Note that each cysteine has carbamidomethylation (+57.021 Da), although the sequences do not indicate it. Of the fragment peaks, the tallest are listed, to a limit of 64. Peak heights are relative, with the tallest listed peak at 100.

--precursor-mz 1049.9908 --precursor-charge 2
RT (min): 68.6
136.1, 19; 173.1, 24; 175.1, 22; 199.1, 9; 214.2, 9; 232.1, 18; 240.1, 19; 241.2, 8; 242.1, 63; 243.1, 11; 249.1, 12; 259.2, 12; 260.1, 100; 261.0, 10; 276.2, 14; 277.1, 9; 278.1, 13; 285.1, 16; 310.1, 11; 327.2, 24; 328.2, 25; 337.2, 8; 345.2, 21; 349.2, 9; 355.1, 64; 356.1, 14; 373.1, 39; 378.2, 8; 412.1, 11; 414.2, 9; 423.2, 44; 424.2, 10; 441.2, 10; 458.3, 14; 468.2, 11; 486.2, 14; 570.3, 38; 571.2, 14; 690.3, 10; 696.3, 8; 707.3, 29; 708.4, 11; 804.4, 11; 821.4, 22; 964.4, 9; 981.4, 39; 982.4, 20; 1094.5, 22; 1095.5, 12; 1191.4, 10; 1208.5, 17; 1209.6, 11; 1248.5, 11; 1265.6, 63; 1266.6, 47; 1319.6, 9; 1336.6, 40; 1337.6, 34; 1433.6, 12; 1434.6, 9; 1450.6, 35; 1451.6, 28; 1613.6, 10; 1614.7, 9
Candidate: DGSLLYNAGNICNHFFTR (0.99)
Mods: only the fixed ones; Elemental formula: C92H135N27O28S; Calculated mass: 2097.9691 Da; Intensity explained: 79%; Cleavages seen: 16 of 17; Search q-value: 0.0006; From protein: UDP-N-acetylhexosamine pyrophosphorylase-like protein 1 (UAP1L1, Q3KQV9); Position in protein: 321-338; Measured neutral mass: 2097.967 Da; Peptide ends: one end was not made by the enzyme; Stretches of unproven order: D1-G2
Interpreted peaks: 175.1: y1, 276.2: y2, 423.2: y3, 570.3: y4, 707.3: y5, 821.4: y6, 981.4: y7, 1094.5: y8, 1208.5: y9, 1265.6: y10, 1336.6: y11, 1450.6: y12, 1613.6: y13, 173.1: b2, 260.1: b3, 373.1: b4, 486.2: b5, 259.2: y2-NH3, 690.3: y5-NH3, 804.4: y6-NH3, 1319.6: y11-NH3, 242.1: b3-H2O, 355.1: b4-H2O, 468.2: b5-H2O, 232.1: a3, 345.2: a4, 458.3: a5, 964.4: y7-NH3 or y16(2+), 136.1: Imm-Y, 356.1: b4-H2O+i, 424.2: y3+i, 571.2: y4+i, 708.4: y5+i, 982.4: y7+i, 1095.5: y8+i, 1209.6: y9+i, 1266.6: y10+i, 1337.6: y11+i, 1451.6: y12+i, 1614.7: y13+i

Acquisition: Sample from Homo sapiens. Recorded for this sample: run type: fraction series; strain: HCCLM3; material: cultured cells; health: hepatocellular carcinoma; medium: DMEM with 10% fetal bovine serum; extract: whole-cell lysate tryptic peptides, high-pH reversed-phase fractionated; fraction: 1. Digestion: trypsin. Fragmentation: HCD; instrument: Q Exactive HF. Fragment masses are of low resolution, good to about 0.5 m/z.